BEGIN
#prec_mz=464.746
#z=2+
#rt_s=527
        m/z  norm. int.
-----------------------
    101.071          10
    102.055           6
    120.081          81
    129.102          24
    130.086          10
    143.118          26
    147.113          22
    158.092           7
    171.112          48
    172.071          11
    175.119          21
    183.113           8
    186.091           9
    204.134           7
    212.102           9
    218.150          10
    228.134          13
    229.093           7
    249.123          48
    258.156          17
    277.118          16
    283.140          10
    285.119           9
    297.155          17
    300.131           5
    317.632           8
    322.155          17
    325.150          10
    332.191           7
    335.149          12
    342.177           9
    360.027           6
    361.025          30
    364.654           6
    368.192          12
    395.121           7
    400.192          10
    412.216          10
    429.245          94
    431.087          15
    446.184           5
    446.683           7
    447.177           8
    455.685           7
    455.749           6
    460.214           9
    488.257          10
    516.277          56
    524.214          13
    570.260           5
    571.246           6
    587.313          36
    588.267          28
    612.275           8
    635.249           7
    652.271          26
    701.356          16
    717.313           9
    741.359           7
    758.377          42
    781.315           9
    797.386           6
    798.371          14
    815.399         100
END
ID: LGGNASPNAK (prob. 0.99)
PTMs: none | Molecular formula: C38H65N13O14 | Monoisotopic mass: 927.4774 Da | Intensity explained: 52% | Bond coverage: 9 of 9 | Protein: Uncharacterized protein (AXG93_1130s1180, A0A176VIV8) | Species: Marchantia polymorpha | Observed mass: 927.477 Da | Termini: one end was not made by the enzyme
Annotated peaks: {"129.102": "y1-H2O", "130.086": "y1-NH3", "143.118": "a2", "147.113": "y1", "171.112": "b2", "172.071": "internal-GN", "212.102": "internal-PN", "218.150": "y2", "228.134": "b3", "229.093": "internal-GGN", "283.140": "internal-PNA", "300.131": "internal-GGNA", "325.150": "b4-NH3", "332.191": "y3", "342.177": "b4", "412.216": "y4-NH3", "429.245": "y4", "516.277": "y5", "587.313": "y6", "701.356": "y7", "758.377": "y8", "797.386": "y9-H2O", "798.371": "y9-NH3", "815.399": "y9"}

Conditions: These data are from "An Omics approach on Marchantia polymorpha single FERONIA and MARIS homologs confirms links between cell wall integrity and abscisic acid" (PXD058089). The sample originates from Marchantia polymorpha. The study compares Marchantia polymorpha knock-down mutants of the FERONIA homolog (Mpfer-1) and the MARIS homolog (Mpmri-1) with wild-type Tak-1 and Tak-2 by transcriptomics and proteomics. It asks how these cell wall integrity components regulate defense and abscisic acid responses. Recorded for this sample: run type: fraction series; material: thallus with rhizoids; pooled conditions: Tak-1, Tak-2, Mpfer-1, Mpmri-1; extract: strong cation exchange fractionation; fraction: SCX fraction 5. For digestion, trypsin was used. The mass spectrometer used was Q Exactive Plus, with HCD as the fragmentation method.